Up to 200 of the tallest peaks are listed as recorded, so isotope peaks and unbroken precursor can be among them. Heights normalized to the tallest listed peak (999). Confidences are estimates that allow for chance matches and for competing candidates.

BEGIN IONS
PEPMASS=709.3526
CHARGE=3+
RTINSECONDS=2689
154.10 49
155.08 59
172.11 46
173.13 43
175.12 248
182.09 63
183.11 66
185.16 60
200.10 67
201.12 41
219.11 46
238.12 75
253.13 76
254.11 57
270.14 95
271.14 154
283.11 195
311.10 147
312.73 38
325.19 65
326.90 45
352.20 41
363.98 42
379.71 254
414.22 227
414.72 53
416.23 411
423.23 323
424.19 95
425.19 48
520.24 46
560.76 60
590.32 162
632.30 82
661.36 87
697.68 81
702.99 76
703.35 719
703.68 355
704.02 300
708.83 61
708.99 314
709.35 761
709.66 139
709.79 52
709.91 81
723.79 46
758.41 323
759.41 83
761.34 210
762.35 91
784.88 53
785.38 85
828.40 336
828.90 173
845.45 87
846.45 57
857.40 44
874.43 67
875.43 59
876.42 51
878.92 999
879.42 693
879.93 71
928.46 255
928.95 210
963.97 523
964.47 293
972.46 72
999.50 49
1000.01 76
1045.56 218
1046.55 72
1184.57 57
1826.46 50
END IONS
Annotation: 175.12 (y1 +R), 972.46 (y8), 784.88 (y13^2), 828.40 (y14^2 +S), 878.92 (y15^2 +T), 928.46 (y16^2 +V), 963.97 (y17^2 +A), 999.50 (y18^2 +A), 200.10 (b2 +QA), 271.14 (b3 +A), 182.09 (b2-H2O), 253.13 (b3-H2O), 254.11 (b3-NH3), 352.20 (b4-H2O), 172.11 (a2), 703.35 (prec-H2O^3), 709.35 (prec^3), 173.13 (internal VT-CO), 183.11 (internal VT-H2O), 201.12 (internal VT), 703.68 (prec-H2O^3 iso1), 704.02 (prec-H2O^3 iso2), 785.38 (y13^2 iso1), 828.90 (y14^2 iso1), 879.42 (y15^2 iso1), 879.93 (y15^2 iso2), 964.47 (y17^2 iso1), 1000.01 (y18^2 iso1)
Possible identities:
1. QAAVTSVERPDSVQC[+71.0371]TAHR (leaning)
Measured neutral mass: 2125.036 Da

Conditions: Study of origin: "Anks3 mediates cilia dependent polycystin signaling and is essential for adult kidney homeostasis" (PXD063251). Organism: Mus musculus. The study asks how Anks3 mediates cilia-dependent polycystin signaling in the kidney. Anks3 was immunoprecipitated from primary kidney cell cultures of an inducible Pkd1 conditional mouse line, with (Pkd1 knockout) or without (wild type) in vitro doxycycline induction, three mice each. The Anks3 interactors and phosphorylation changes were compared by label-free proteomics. Recorded for this sample: strain: Pkd1 flox/flox; Pax8rtTA; TetOCre; material: primary kidney cell culture; extract: anti-Anks3 immunoprecipitate, 75 kDa gel band. Digestion protease: trypsin. Mass spectrometer: Q Exactive Plus.